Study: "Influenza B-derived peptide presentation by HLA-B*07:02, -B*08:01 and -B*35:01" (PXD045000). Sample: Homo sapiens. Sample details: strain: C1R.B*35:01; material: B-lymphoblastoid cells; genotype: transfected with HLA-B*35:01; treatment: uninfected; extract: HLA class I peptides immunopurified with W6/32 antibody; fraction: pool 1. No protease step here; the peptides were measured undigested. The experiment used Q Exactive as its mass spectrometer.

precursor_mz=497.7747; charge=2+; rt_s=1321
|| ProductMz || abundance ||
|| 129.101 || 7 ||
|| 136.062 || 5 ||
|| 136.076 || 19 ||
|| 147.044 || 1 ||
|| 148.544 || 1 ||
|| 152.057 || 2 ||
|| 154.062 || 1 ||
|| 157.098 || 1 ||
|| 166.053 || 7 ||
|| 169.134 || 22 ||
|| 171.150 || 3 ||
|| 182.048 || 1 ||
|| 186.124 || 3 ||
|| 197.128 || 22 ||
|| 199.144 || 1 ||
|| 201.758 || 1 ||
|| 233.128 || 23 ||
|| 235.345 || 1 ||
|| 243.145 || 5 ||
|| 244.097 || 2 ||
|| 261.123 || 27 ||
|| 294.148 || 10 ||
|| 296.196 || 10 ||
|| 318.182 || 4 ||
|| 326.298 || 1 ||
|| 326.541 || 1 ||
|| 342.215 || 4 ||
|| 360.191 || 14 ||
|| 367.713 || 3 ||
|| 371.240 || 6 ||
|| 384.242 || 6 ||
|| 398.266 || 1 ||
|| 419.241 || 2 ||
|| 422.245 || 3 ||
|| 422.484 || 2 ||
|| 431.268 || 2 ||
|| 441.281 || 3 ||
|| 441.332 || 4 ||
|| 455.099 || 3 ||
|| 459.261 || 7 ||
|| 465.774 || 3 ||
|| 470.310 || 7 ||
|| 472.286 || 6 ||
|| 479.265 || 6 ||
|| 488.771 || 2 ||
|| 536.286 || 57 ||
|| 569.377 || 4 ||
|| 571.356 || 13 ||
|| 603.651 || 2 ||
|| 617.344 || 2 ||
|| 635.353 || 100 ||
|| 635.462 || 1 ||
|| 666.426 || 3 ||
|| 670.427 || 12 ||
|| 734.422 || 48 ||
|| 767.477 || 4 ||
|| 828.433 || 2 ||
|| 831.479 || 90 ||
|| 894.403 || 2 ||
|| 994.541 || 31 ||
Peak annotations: 166.053 = y1 +M[+15.9949], 294.148 = y2 +K, 422.245 = y3 +K, 479.265 = y4 +G, 536.286 = y5 +G, 635.353 = y6 +V, 318.182 = y6(2+), 734.422 = y7 +V, 367.713 = y7(2+), 831.479 = y8 +P, 261.123 = b2 +YP, 360.191 = b3 +V, 459.261 = b4 +V, 472.286 = y5-CH4SO, 571.356 = y6-CH4SO, 670.427 = y7-CH4SO, 767.477 = y8-CH4SO, 233.128 = a2, 431.268 = a4, 465.774 = prec-CH4SO(2+), 488.771 = prec-H2O(2+), 994.541 = prec, 129.101 = int VG-CO, 157.098 = int VG, 169.134 = int PV-CO, 171.150 = int VV-CO, 186.124 = int GK, 197.128 = int PV, 199.144 = int VV, 243.145 = int GGK, 296.196 = int PVV, 342.215 = int VGGK, 371.240 = int GGKK, 136.076 = Y immonium
Candidate: YPVVGGKKM[+15.9949], 0.99
Mods: oxidation on M9; Calculated mass: 993.5317 Da; Bond coverage: 8 of 8; Protein: Nuclear factor of activated T-cells, cytoplasmic 1 (NFATC1, O95644); Measured neutral mass: 993.535 Da; Order taken from the database: none